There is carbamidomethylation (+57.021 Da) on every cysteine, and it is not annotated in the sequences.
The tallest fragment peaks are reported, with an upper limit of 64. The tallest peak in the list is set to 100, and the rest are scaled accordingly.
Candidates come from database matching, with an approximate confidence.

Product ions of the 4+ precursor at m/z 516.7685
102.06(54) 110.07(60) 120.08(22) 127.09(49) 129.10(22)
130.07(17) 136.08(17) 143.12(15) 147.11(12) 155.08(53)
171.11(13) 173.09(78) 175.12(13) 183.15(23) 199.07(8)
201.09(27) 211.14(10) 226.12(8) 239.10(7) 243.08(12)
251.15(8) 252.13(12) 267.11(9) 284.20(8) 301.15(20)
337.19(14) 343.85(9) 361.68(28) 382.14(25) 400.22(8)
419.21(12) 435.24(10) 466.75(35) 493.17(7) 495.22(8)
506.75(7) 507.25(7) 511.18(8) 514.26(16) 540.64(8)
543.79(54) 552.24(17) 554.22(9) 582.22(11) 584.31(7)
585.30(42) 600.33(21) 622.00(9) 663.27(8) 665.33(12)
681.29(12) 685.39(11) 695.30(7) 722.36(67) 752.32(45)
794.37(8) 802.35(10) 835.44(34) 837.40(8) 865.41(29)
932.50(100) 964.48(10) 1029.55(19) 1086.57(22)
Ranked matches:
1. AEDEHLGILGPPIHANVGD(-18.01)K: good
Calculated monoisotopic mass: 2063.0436 Da
Matched intensity: 82%
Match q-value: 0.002
Source protein: Ceruloplasmin (Cp, Q61147)
Protein positions: 795-814
Species: Mus musculus
Order taken from the database: A1-E2, D3-E4, G18-D19
Fragment ions: 147.11 [y1 +K], 301.15 [y3 +GD(-18.01)], 400.22 [y4 +V], 514.26 [y5 +N], 585.30 [y6 +A], 722.36 [y7 +H], 361.68 [y7²⁺], 835.44 [y8 +I], 932.50 [y9 +P], 466.75 [y9²⁺], 1029.55 [y10 +P], 343.85 [y10³⁺], 1086.57 [y11 +G], 543.79 [y11²⁺], 600.33 [y12²⁺ +L], 685.39 [y14²⁺ +GI], 540.64 [y16³⁺ +HL], 622.00 [y18³⁺ +DE], 201.09 [b2 +AE], 582.22 [b5 +DEH], 695.30 [b6 +L], 752.32 [b7 +G], 865.41 [b8 +I], 129.10 [y1-H2O], 226.12 [y2-H2O], 173.09 [a2], 554.22 [a5], 127.09 [internal GP-CO], 143.12 [internal LG-CO], 155.08 [internal GP], 171.11 [internal LG], 183.15 [internal PI-CO], 211.14 [internal PI], 251.15 [internal HL], 252.13 [internal GPP], 267.11 [internal EH], 284.20 [internal LGI], 382.14 [internal DEH], 495.22 [internal DEHL], 511.18 [internal EDEH], 102.06 [Imm-E], 110.07 [Imm-H]

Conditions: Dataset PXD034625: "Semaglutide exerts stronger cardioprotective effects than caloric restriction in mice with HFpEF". The sample was obtained from Mus musculus. Conditions of this sample: material: blood plasma. Proteolysis: trypsin. Fragmentation technique: HCD.